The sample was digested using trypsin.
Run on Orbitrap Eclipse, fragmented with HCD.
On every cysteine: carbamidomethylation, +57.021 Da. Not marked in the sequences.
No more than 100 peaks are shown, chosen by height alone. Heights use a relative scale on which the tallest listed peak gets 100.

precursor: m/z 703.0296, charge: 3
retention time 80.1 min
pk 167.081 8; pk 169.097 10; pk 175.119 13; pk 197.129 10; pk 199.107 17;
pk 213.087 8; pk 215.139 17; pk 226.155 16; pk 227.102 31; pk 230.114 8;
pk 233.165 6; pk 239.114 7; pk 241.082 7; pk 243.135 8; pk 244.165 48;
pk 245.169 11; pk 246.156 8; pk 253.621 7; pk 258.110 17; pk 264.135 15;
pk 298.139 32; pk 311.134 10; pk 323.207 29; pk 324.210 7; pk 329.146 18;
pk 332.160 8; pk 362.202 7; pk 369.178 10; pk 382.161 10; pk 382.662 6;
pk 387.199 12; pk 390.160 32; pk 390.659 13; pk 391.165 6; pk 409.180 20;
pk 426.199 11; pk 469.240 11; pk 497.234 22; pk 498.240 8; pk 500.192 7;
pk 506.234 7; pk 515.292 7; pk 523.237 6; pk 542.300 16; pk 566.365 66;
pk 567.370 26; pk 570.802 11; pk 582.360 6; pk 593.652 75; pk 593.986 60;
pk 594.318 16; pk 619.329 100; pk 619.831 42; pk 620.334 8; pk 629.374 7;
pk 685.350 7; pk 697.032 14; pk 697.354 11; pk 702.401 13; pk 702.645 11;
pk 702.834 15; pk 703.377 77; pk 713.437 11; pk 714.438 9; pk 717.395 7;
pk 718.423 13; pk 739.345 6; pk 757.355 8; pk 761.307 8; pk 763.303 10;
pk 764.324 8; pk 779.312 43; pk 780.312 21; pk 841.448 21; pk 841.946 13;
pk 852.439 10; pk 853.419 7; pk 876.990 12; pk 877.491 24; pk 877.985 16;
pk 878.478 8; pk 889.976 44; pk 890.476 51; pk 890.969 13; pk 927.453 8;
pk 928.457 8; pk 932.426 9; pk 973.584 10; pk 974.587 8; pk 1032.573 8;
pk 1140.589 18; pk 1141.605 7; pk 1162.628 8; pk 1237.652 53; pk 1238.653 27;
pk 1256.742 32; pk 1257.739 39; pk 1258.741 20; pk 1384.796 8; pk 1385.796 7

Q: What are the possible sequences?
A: QEAPPSFLPPEASQLKPDR - very strong

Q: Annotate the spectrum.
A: 175.119 y1, 387.199 y3, 515.292 y4, 1140.589 y10, 570.802 y10++, 1237.652 y11, 619.329 y11++, 841.448 y15++, 889.976 y16++, 593.652 y16+++, 258.110 b2, 329.146 b3, 426.199 b4, 757.355 b7, 241.082 b2-NH3, 311.134 b3-H2O, 739.345 b7-H2O, 852.439 b8-H2O, 853.419 b8-NH3, 230.114 a2, 697.032 precursor-H2O+++, 697.354 precursor-NH3+++, 298.139 int(EAP), 332.160 int(PSF), 542.300 int(PPSFL), 593.986 y16+++ 13C, 594.318 y16+++ 13C2, 619.831 y11++ 13C, 620.334 y11++ 13C2, 841.946 y15++ 13C, 890.476 y16++ 13C, 890.969 y16++ 13C2, 1238.653 y11 13C